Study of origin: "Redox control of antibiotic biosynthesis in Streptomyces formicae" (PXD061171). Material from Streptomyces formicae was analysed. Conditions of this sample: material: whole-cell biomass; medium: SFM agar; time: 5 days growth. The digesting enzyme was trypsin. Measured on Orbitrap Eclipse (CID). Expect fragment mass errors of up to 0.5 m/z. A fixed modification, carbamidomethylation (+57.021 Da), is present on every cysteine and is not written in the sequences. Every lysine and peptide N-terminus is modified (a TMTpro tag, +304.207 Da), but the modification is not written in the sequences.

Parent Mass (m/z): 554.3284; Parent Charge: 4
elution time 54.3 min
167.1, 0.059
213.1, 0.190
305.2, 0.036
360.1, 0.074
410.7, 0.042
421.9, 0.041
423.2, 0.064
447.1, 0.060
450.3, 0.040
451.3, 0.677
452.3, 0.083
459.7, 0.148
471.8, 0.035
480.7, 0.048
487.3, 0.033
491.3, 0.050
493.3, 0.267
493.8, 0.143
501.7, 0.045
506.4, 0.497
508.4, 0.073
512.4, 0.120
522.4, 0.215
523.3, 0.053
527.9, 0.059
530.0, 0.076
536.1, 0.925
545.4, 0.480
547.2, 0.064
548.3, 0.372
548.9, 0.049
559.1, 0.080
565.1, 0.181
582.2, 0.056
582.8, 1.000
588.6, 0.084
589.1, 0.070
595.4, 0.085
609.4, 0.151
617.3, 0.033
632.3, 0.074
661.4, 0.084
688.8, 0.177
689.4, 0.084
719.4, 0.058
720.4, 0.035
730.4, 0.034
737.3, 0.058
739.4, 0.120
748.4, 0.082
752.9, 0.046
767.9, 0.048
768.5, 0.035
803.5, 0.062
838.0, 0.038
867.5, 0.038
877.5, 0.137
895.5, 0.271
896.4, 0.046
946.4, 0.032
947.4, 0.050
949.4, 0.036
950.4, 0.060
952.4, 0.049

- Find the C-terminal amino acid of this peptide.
  The residue is lysine (K).

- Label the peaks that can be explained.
  451.3 y1 +K | 522.4 y2 +A | 609.4 y3 +S | 737.3 y5 +GA | 491.3 b2 +DA | 548.3 b3 +G | 688.8 b8^2+ | 739.4 b9^2+ +T | 803.5 b11^2+ +GA | 719.4 y5-H2O | 452.3 y1 M+1 | 523.3 y2 M+1

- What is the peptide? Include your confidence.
  DAGDKPALTGASAK
Confidence in the match: almost certain, 99%

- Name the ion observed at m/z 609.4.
  The signal at m/z 609.4 is annotated y3: the last 3 residues (SAK), charge 1+.

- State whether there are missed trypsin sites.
  No missed cleavages.